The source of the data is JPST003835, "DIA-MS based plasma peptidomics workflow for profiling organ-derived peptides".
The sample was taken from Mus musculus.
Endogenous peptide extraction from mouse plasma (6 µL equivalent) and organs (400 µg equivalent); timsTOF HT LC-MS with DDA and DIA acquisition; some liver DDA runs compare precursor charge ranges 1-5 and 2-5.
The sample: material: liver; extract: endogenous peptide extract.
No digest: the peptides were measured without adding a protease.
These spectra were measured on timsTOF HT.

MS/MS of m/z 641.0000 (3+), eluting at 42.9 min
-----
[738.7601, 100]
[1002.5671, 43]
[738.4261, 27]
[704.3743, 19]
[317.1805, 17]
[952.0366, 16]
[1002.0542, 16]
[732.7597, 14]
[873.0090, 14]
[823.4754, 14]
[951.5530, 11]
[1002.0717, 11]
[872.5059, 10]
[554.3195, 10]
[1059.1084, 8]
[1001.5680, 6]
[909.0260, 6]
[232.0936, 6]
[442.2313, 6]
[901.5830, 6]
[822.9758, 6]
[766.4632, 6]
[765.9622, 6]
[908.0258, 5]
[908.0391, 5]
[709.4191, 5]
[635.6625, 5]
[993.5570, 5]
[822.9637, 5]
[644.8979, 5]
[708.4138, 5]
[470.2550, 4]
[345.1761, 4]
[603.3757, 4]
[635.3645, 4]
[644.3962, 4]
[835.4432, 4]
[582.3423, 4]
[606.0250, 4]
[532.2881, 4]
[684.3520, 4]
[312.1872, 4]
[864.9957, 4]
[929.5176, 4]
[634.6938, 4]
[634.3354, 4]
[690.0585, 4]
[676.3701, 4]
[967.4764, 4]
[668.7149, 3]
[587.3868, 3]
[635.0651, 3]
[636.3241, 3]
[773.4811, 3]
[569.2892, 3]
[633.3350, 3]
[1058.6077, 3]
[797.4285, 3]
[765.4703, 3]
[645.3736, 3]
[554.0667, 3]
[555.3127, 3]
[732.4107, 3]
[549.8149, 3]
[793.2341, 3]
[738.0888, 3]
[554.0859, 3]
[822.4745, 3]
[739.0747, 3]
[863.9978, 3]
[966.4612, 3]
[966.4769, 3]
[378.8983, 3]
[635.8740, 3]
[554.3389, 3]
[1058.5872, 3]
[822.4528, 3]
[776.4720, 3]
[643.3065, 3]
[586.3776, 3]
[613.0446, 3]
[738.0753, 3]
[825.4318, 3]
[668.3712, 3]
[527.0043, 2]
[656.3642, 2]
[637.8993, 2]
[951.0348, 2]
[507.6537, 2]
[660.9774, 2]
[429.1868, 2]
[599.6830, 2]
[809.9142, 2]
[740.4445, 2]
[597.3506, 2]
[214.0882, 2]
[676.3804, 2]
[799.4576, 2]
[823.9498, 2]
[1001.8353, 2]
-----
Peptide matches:
1) RFLDTAFDLDAFKKFS: 90%
Modifications: none
Formula: C91H133N21O25
Matched intensity: 6%
Bonds covered: 5 of 15
Protein: 2-oxoglutarate dehydrogenase complex component E1 (Ogdh, Q60597)
Organism: Mus musculus
Neutral mass: 1919.978 Da
Residues the ladder does not order: R1-D4, F7-D8, L9-A11, F12-S16
Fragment annotation: b6 = 704.37 | b4 = 532.29 | y11-NH3 2+ = 636.32 | b5 = 633.34 | b8 = 966.46 | y5 = 656.36 | a6 = 676.38